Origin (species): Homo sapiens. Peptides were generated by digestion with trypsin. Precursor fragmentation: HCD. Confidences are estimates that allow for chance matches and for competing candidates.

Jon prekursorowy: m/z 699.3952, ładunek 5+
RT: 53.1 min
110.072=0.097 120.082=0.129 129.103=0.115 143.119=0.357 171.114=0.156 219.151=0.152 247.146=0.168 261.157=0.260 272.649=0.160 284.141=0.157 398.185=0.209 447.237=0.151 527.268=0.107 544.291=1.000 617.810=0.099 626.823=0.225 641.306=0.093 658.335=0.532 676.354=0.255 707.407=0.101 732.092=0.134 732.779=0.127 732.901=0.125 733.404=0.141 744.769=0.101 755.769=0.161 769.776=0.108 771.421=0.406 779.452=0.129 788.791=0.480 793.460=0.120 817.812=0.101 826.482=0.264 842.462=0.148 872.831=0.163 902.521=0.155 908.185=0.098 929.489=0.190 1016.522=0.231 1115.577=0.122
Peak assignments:
261.157: y2 +NK
447.237: y3 +W
544.291: y4 +P
272.649: y4++
658.335: y5 +N
771.421: y6 +L
842.462: y7 +A
929.489: y8 +S
1016.522: y9 +S
793.460: y21+++
171.114: b2 +GL
1115.577: b11
626.823: b12++ +H
676.354: b13++ +V
732.901: b14++ +I
755.769: b21+++
788.791: b22+++ +V
826.482: b23+++ +L
908.185: b26+++ +SSA
129.103: y1-H2O
527.268: y4-NH3
641.306: y5-NH3
617.810: b12-H2O++
143.119: a2
219.151: int. VF-CO
247.146: int. VF
284.141: int. PW
398.185: int. NPW
110.072: imm. H
120.082: imm. F
733.404: b14++ isotope
Possible sequences:
1) GLETGSREVVSHVIKQGKIVFVLSSALNPWNK (strong)
PTMs: none | Chemical formula: C158H258N44O45 | Share of listed intensity explained: 86% | From protein: 4-hydroxyphenylpyruvate dioxygenase (HPD, P32754) | Stretches of unproven order: G1-L2, E3-S11, K15-F21, N31-K32